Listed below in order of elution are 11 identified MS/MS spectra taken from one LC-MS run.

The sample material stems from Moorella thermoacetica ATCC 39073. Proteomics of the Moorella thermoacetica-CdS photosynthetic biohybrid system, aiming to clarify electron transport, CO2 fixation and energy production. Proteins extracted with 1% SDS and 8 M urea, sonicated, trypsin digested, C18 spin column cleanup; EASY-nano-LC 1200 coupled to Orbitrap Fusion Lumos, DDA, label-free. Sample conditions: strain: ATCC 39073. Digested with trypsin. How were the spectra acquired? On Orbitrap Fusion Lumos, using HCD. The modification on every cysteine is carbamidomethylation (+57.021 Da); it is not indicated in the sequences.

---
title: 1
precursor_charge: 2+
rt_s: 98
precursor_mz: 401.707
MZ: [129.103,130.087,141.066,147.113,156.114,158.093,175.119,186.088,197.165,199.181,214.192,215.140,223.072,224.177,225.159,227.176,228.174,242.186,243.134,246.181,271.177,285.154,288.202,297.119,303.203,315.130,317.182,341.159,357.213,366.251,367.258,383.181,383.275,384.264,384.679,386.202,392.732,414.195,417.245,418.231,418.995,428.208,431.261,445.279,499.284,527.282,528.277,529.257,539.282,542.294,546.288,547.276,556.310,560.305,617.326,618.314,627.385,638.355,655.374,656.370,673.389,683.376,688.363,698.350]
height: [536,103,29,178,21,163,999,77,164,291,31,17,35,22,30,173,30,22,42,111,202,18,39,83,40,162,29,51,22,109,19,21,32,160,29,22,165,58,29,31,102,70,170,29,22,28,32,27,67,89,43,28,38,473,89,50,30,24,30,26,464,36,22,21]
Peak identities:
- 147.113: y1 +K
- 246.181: y2 +V
- 303.203: y3 +G
- 417.245: y4 +N
- 546.288: y5 +E
- 617.326: y6 +A
- 688.363: y7 +A
- 186.088: b2 +NA
- 129.103: y1-H2O
- 130.087: y1-NH3
- 528.277: y5-H2O
- 529.257: y5-NH3
- 158.093: a2
Best candidate: NAAENGVK
ID confidence: 90%
Mods: none | Calculated mass: 801.3981 Da
Likely interfering peptide: KIEGQVK (2+), giving b2 242.186, y4 431.261, b5 556.310, y5 560.305, b6 655.374, y6 673.389

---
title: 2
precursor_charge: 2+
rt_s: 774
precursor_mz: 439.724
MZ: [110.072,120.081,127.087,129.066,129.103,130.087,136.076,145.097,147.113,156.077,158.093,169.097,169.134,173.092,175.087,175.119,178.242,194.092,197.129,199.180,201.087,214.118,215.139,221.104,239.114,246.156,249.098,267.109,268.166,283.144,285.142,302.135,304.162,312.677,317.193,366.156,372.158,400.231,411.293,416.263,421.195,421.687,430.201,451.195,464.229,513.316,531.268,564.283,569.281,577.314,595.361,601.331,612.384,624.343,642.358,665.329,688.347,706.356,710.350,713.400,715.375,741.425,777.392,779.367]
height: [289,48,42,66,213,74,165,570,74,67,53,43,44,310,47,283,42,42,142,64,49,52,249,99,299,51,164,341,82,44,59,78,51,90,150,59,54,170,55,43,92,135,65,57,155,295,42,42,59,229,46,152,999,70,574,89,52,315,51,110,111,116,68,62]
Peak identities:
- 175.119: y1 +R
- 246.156: y2 +A
- 317.193: y3 +A
- 464.229: y4 +M[Oxidation]
- 577.314: y5 +L
- 706.356: y6 +E
- 777.392: y7 +A
- 173.092: b2 +TA
- 302.135: b3 +E
- 158.093: y1-NH3
- 400.231: y4-CH4SO
- 513.316: y5-CH4SO
- 642.358: y6-CH4SO
- 688.347: y6-H2O
- 713.400: y7-CH4SO
- 145.097: a2
Best candidate: TAELM[Oxidation]AAR
ID confidence: 99%
Mods: oxidation on M5 | Calculated mass: 877.4328 Da

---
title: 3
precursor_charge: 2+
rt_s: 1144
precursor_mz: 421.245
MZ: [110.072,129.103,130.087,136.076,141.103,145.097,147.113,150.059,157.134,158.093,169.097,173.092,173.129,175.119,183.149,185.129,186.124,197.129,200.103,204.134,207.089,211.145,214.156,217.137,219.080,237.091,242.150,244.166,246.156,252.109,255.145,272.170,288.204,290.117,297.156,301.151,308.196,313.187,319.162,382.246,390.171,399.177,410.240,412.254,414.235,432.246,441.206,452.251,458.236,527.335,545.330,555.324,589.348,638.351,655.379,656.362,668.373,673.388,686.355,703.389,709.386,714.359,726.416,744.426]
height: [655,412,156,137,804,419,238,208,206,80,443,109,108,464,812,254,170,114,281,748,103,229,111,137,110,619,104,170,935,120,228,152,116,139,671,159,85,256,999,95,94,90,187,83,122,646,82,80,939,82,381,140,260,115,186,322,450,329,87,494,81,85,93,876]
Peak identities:
- 147.113: y1 +K
- 204.134: y2 +G
- 319.162: y3 +D
- 432.246: y4 +L
- 545.330: y5 +I
- 673.388: y6 +Q
- 744.426: y7 +A
- 169.097: b2 +PA
- 297.156: b3 +Q
- 410.240: b4 +I
- 638.351: b6 +LD
- 129.103: y1-H2O
- 130.087: y1-NH3
- 186.124: y2-H2O
- 301.151: y3-H2O
- 414.235: y4-H2O
- 655.379: y6-H2O
- 656.362: y6-NH3
- 726.416: y7-H2O
- 141.103: a2
- 382.246: a4
- 200.103: internal-AQ
- 214.156: internal-QI-CO
- 242.150: internal-QI
- 313.187: internal-AQI
Best candidate: PAQILDGK
ID confidence: 99%
Mods: none | Calculated mass: 840.4705 Da | Protein match: Bifunctional protein FolD (folD, Q2RIB4)

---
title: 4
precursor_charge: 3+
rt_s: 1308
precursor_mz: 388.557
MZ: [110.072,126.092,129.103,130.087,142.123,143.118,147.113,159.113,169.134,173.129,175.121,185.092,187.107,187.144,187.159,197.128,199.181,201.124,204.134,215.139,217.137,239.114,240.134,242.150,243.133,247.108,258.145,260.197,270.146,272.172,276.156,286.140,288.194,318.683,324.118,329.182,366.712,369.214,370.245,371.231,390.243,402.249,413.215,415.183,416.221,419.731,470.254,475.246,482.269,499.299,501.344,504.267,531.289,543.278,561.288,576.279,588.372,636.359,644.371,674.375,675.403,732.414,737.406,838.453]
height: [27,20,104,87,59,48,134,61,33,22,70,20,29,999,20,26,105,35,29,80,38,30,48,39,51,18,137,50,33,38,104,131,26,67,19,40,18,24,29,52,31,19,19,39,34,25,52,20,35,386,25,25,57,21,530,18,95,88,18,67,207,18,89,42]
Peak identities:
- 147.113: y1 +K
- 204.134: y2 +G
- 561.288: y5 +EID
- 732.414: b6
- 366.712: b6++
- 129.103: y1-H2O
- 130.087: y1-NH3
- 187.107: y2-NH3
- 543.278: y5-H2O
- 276.156: b2-H2O
- 286.140: internal-IDG
- 415.183: internal-EIDG
- 110.072: immonium H
Best candidate: HRLPVEIDGK
ID confidence: 90%
Mods: none | Calculated mass: 1162.6459 Da
Likely interfering peptide: LLTTTHPNIR (3+), giving y1 175.121, y3 402.249, y4 499.299, y5 636.359, y6 737.406, y7 838.453

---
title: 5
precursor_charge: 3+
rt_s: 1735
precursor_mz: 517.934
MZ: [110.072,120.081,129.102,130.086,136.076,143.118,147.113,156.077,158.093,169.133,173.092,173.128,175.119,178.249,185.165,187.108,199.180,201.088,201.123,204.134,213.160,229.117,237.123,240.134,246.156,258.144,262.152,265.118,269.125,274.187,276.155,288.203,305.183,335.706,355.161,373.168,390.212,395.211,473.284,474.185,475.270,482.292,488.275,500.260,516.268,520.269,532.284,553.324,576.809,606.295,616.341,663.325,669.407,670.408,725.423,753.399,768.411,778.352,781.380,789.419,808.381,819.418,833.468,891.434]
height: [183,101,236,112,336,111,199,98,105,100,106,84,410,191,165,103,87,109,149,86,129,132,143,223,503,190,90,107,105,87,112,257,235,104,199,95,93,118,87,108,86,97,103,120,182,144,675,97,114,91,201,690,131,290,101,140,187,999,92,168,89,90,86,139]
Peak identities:
- 175.119: y1 +R
- 246.156: y2 +A
- 616.341: y6
- 753.399: y7 +H
- 520.269: y10++ +TNA
- 576.809: y11++ +I
- 781.380: b8-H2O
- 158.093: a2
- 110.072: immonium H
Best candidate: QGDVITNAHVVGDAR
ID confidence: 90%
Mods: none | Calculated mass: 1550.7801 Da
Likely interfering peptide: GSLDMGNVSR (2+), giving b3 258.144, y2 262.152, y5 532.284, y6 663.325, y7 778.352, y8 891.434

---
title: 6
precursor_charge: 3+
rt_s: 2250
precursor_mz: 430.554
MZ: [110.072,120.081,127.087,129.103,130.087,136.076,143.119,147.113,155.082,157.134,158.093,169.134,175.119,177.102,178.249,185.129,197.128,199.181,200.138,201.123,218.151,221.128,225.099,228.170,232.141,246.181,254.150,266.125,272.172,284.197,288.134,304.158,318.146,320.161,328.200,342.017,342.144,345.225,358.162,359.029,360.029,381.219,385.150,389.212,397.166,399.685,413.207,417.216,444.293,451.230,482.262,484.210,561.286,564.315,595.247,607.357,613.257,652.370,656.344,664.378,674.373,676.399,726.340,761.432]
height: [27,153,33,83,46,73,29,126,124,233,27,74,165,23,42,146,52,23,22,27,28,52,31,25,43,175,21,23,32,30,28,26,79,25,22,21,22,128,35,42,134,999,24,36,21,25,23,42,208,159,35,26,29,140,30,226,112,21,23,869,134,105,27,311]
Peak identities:
- 175.119: y1 +R
- 304.158: y2 +E
- 451.230: y3 +F
- 564.315: y4 +L
- 225.099: b2 +HS
- 484.210: b5 +TTG
- 613.257: b6 +E
- 726.340: b7 +I
- 158.093: y1-NH3
- 595.247: b6-H2O
- 110.072: immonium H
- 120.081: immonium F
Best candidate: HSTTGEILFER
ID confidence: 90%
Mods: none | Calculated mass: 1288.6412 Da | Protein match: HAD-superfamily hydrolase subfamily IIB (Moth_0257, Q2RLU7)
Likely interfering peptide: VPGYVLGR (2+), giving b2 197.128, y2 232.141, b3 254.150, y3 345.225, b4 417.216, y4 444.293, y5 607.357, y6 664.378, y7 761.432

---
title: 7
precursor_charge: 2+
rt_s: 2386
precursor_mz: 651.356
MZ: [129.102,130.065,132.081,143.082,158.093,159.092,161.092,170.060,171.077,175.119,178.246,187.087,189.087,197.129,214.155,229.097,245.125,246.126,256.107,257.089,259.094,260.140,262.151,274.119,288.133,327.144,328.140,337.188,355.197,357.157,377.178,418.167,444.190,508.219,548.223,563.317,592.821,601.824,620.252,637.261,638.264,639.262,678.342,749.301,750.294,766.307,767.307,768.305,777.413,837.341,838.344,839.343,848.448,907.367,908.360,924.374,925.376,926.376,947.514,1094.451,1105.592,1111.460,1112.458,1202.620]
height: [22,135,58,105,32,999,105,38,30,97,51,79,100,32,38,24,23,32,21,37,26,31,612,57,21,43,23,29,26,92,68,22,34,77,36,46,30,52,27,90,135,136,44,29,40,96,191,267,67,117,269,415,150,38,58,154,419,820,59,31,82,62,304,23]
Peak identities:
- 175.119: y1 +R
- 563.317: y5
- 678.342: y6 +D
- 777.413: y7 +V
- 848.448: y8 +A
- 947.514: y9 +V
- 1105.592: y11 +GT
- 601.824: y12++ +P
- 197.129: b2 +VP
- 355.197: b4 +GT
- 158.093: y1-NH3
- 592.821: y12-H2O++
- 337.188: b4-H2O
Best candidate: VPGTVAVDSSITR
ID confidence: 90%
Mods: none | Calculated mass: 1300.6987 Da

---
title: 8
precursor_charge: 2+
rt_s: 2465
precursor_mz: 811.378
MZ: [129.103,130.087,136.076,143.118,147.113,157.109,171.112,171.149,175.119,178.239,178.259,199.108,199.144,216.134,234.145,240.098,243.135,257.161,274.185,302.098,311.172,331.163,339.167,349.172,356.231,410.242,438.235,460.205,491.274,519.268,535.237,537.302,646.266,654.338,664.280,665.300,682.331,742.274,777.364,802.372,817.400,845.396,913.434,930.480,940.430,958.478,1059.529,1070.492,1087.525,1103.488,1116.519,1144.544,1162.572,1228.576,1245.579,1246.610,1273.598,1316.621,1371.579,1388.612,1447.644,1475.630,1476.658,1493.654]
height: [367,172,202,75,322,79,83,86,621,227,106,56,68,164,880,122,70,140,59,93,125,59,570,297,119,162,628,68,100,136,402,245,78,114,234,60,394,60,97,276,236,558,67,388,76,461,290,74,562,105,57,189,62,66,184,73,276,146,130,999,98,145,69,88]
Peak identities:
- 147.113: y1 +K
- 234.145: y2 +S
- 349.172: y3 +D
- 535.237: y5 +GE
- 664.280: y6 +E
- 777.364: y7 +L
- 940.430: y8 +Y
- 1103.488: y9 +Y
- 519.268: b5
- 682.331: b6 +Y
- 845.396: b7 +Y
- 958.478: b8 +L
- 1087.525: b9 +E
- 1144.544: b10 +G
- 1273.598: b11 +E
- 1388.612: b12 +D
- 129.103: y1-H2O
- 130.087: y1-NH3
- 216.134: y2-H2O
- 331.163: y3-H2O
- 460.205: y4-H2O
- 646.266: y6-H2O
- 1447.644: y13-H2O
- 665.300: b6-NH3
- 1070.492: b9-NH3
- 1371.579: b12-NH3
- 491.274: a5
- 654.338: a6
- 817.400: a7
- 930.480: a8
- 1059.529: a9
- 802.372: p-H2O++
- 243.135: internal-LE
- 302.098: internal-GED
- 136.076: immonium Y
Best candidate: RGAAYYYLEGEDSK
ID confidence: 99%
Mods: none | Calculated mass: 1620.7420 Da

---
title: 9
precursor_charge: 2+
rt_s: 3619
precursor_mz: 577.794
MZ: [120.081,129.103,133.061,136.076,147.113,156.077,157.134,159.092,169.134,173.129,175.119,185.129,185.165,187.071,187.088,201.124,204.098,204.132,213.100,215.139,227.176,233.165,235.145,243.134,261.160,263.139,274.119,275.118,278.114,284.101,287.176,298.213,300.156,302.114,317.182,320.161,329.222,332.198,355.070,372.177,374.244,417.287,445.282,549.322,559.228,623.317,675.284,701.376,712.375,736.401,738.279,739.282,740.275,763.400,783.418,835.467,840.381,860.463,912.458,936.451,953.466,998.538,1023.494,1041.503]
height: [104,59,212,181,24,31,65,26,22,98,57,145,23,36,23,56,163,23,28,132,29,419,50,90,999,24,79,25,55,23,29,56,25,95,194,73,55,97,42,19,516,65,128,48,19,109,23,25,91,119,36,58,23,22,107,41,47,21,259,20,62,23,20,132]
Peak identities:
- 175.119: y1 +R
- 712.375: y5
- 783.418: y6 +A
- 912.458: y7 +E
- 1041.503: y8 +E
- 243.134: b2 +IE
- 372.177: b3 +E
- 1023.494: y8-H2O
- 215.139: a2
- 120.081: immonium F
- 136.076: immonium Y
Best candidate: IEEAYNFIR
ID confidence: 99%
Mods: none | Calculated mass: 1153.5768 Da
Likely interfering peptide: GVYVLGANSFK (2+), giving y1 147.113, b3 320.161, y6 623.317, y7 736.401, y8 835.467, y9 998.538

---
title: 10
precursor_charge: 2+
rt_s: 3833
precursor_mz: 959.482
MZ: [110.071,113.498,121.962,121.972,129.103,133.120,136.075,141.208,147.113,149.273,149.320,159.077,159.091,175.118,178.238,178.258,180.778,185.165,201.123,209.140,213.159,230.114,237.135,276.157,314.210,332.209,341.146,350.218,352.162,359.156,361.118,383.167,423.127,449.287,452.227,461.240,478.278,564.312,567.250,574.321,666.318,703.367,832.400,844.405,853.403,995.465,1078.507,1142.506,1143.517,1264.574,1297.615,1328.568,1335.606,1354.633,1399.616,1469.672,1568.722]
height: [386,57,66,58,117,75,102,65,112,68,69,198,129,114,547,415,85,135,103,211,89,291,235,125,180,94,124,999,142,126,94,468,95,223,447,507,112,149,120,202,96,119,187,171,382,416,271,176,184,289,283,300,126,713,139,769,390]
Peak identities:
- 175.118: y1 +R
- 452.227: y3 +YN
- 567.250: y4 +D
- 666.318: y5 +V
- 1297.615: y12
- 1354.633: y13 +G
- 1469.672: y14 +D
- 1568.722: y15 +V
- 853.403: y16++ +H
- 213.159: b2 +LV
- 350.218: b3 +H
- 449.287: b4 +V
- 564.312: b5 +D
- 332.209: b3-H2O
- 185.165: a2
- 201.123: internal-SL
- 209.140: internal-VH-CO
- 237.135: internal-VH
- 352.162: internal-HVD
- 110.071: immonium H
- 136.075: immonium Y
Best candidate: LVHVDGPGGGYSLVDYNR
ID confidence: 99%
Mods: none | Calculated mass: 1916.9381 Da

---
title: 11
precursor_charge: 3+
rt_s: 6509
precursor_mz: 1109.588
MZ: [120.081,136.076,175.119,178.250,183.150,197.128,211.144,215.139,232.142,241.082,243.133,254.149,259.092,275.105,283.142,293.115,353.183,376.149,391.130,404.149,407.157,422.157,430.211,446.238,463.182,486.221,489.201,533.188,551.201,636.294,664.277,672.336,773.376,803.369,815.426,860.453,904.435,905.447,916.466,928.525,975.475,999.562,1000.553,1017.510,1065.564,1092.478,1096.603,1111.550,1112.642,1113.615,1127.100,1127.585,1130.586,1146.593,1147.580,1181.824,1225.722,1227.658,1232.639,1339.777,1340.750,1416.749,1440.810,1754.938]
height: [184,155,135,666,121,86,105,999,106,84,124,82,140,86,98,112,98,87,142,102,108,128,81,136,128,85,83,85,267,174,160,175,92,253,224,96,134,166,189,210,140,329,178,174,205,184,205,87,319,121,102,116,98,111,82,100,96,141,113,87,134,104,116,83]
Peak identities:
- 175.119: y1 +R
- 446.238: y4 +EAA
- 815.426: y8
- 928.525: y9 +L
- 999.562: y10 +A
- 1112.642: y11 +L
- 1225.722: y12 +L
- 1339.777: y13 +N
- 1440.810: y14 +T
- 1754.938: y17 +ADQ
- 391.130: b3 +M[Oxidation]DQ
Best candidate: M[Oxidation]DQINTLVQAVTEIADQTNLLALNAAIEAAR
ID confidence: 90%
Mods: oxidation on M1 | Calculated mass: 3325.7188 Da